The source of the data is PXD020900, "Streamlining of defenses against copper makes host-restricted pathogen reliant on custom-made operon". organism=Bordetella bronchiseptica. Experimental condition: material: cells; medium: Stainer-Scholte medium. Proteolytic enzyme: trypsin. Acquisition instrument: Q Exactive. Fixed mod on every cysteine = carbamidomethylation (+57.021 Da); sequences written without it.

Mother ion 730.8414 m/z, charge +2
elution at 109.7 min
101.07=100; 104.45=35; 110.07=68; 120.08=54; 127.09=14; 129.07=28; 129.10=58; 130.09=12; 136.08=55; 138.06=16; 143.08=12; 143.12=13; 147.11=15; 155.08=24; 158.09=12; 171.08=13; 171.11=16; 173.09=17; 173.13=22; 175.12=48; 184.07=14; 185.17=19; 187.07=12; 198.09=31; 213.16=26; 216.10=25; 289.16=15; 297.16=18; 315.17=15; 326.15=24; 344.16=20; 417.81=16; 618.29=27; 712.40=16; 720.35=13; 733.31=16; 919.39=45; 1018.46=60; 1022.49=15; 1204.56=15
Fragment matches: a(2) 101.07, y(8) 1018.46, y(1) 175.12, y(7) 919.39, b(2) 129.07, y(5) 618.29, b(4)-H2O 326.15, b(4) 344.16, internal QSV-H2O 297.16, y(6) 733.31, y(2) 289.16, y(10) 1204.56, internal QSV 315.17, y(1)-NH3 158.09
Match: GAQSVVWDEAENR
Confidence: 0.99
Elemental formula: C61H93N19O23; Theoretical neutral mass: 1459.6692 Da; Mass error: -0.6 ppm; Intensity explained: 41%; Backbone bonds with an ion: 9 of 12; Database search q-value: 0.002; Source protein: Ornithine carbamoyltransferase (argF, Q7WKW6); Taxon: Bordetella bronchiseptica; Precursor neutral mass: 1459.668 Da; Residues the ladder does not order: G1-A2, E9-E11